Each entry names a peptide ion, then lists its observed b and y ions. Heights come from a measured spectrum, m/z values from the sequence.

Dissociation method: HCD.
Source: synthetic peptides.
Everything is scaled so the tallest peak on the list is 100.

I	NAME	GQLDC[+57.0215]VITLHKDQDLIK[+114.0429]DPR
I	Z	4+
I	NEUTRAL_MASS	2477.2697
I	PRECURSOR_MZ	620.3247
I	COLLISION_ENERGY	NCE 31
# Ion m/z, int, label
175.119, 4, y1
186.087, 32, b2
272.172, 100, y2
299.171, 3, b3
315.172, 1, y4 2+
387.199, 2, y3
629.337, 10, y4
671.360, 2, y10 2+
689.034, 3, y16 3+
727.376, 5, y17 3+
739.889, 5, y11 2+
742.421, 5, y5
765.070, 7, y18 3+
796.431, 4, y12 2+
846.955, 10, y13 2+
855.505, 2, y6
903.497, 9, y14 2+
953.031, 4, y15 2+
970.532, 1, y7
1033.047, 2, y16 2+
1090.560, 1, y17 2+
$$$$

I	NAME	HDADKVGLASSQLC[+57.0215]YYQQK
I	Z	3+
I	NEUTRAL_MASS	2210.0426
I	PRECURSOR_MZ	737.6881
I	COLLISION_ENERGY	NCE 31
# Ion m/z, int, label
147.113, 19, y1
253.093, 63, b2
275.171, 30, y2
324.130, 4, b3
333.664, 6, b6 2+
362.175, 6, b7 2+
403.230, 32, y3
418.717, 13, b8 2+
439.157, 31, b4
445.197, 5, y6 2+
454.235, 15, b9 2+
497.751, 16, b10 2+
541.267, 15, b11 2+
565.769, 3, y8 2+
566.293, 55, y4
567.252, 20, b5
605.297, 37, b12 2+
609.285, 3, y9 2+
661.839, 19, b13 2+
666.321, 18, b6
723.342, 10, b7
729.357, 61, y5
741.854, 13, b14 2+
823.386, 11, b15 2+
836.426, 17, b8
889.387, 100, y6
904.917, 10, b16 2+
907.463, 18, b9
944.467, 7, y16 2+
968.947, 3, b17 2+
979.986, 12, y17 2+
994.495, 12, b10
1002.471, 71, y7
1037.499, 15, y18 2+
1081.527, 4, b11
1130.530, 17, y8
1209.586, 3, b12
1217.562, 19, y9
1304.594, 35, y10
1375.631, 14, y11
1545.737, 3, y13
$$$$

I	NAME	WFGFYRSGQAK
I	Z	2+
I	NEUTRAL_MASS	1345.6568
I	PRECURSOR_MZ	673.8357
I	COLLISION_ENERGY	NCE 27
# Ion m/z, int, label
147.113, 18, y1
218.150, 14, y2
334.155, 15, b2
391.176, 9, b3
490.262, 5, y5
507.262, 21, y9 2+
580.796, 37, y10 2+
646.363, 7, y6
809.426, 16, y7
857.409, 4, b6
956.495, 13, y8
1013.516, 100, y9
1129.521, 12, b9
1160.585, 38, y10
$$$$

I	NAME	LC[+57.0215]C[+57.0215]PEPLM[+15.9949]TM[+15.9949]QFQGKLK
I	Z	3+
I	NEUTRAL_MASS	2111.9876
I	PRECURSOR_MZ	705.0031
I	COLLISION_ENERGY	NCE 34
# Ion m/z, int, label
147.113, 32, y1
260.197, 25, y2
274.122, 100, b2
388.292, 8, y3
434.153, 21, b3
445.313, 32, y4
498.271, 4, y8 2+
573.372, 19, y5
660.248, 13, b5
678.854, 4, y11 2+
720.440, 29, y6
727.381, 79, y12 2+
791.902, 5, y13 2+
840.428, 32, y14 2+
848.499, 16, y7
870.385, 5, b7
920.444, 13, y15 2+
995.534, 9, y8
1096.582, 24, y9
1243.617, 9, y10
1356.701, 4, y11
1453.754, 17, y12
$$$$

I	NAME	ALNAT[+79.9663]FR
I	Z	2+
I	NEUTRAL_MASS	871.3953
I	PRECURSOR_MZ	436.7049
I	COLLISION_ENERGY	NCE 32
# Ion m/z, int, label
175.119, 54, y1
185.128, 87, b2
299.171, 15, b3
322.187, 100, y2
344.644, 5, y5 2+
503.201, 4, y3
688.281, 69, y5
$$$$

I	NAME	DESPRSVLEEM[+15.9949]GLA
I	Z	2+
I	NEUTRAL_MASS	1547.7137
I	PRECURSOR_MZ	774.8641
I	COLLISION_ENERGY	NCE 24
# Ion m/z, int, label
203.139, 9, y2
245.077, 9, b2
260.160, 8, y3
332.109, 7, b3
407.196, 11, y4
507.249, 2, b9 2+
536.238, 9, y5
571.770, 15, b10 2+
585.263, 4, b5
609.313, 11, y11 2+
645.288, 31, b11 2+
652.829, 8, y12 2+
665.281, 15, y6
672.295, 2, b6
673.798, 100, b12 2+
730.340, 51, b13 2+
771.363, 18, b7
778.365, 6, y7
884.447, 36, b8
1013.490, 36, b9
1142.532, 25, b10
1217.620, 5, y11
1289.568, 14, b11
1304.651, 3, y12
1346.589, 22, b12
$$$$